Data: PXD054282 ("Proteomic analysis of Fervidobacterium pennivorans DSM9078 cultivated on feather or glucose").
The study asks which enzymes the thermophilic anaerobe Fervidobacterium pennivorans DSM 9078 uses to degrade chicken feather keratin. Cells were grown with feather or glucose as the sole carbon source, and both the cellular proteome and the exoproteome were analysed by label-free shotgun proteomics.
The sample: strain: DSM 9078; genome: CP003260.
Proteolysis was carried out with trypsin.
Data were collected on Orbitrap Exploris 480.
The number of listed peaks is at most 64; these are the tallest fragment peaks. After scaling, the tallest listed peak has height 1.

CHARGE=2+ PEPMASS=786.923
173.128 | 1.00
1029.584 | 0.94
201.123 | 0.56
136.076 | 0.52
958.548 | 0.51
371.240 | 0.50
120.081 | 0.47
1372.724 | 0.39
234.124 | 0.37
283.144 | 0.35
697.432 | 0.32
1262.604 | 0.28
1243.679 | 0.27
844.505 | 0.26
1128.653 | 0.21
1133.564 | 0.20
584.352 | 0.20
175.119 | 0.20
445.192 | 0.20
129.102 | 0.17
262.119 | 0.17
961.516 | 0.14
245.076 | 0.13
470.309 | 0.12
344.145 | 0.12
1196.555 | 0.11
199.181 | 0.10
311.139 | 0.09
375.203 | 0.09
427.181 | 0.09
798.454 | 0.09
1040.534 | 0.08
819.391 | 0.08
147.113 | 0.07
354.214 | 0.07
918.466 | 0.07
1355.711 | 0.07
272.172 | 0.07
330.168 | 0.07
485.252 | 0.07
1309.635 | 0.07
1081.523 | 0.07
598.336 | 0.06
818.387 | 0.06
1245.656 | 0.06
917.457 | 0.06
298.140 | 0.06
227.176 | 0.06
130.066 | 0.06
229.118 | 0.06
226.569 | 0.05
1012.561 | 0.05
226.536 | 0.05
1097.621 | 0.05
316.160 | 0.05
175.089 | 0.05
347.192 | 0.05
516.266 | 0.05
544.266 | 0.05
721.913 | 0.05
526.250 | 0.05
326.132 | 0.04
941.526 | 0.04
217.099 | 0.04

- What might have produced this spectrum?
    TVEDVANFLNVPVR - confident

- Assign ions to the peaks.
  173.13 a_2 | 1029.58 y_9 | 201.12 b_2 | 958.55 y_8 | 371.24 y_3 | 120.08 immonium F | 1372.72 y_12 | 234.12 NF-CO internal | 697.43 y_6 | 1243.68 y_11 | 844.51 y_7 | 1128.65 y_10 | 584.35 y_5 | 175.12 y_1 | 445.19 b_4 | 262.12 NF internal | 245.08 ED internal | 470.31 y_4 | 344.15 VED internal | 375.20 NFL internal | 427.18 b_4-H2O | 354.21 y_3-NH3 | 330.17 b_3 | 229.12 VE internal | 1012.56 y_9-NH3 | 516.27 a_5 | 544.27 b_5 | 526.25 b_5-H2O | 326.13 VED-H2O internal | 941.53 y_8-NH3
Probably mixed in: YFEGDYTVIYFR (2+), giving 311.14 b_2 | 485.25 y_3 | 598.34 y_4 | 798.45 y_6 | 961.52 y_7 | 1133.56 y_9 | 1262.60 y_10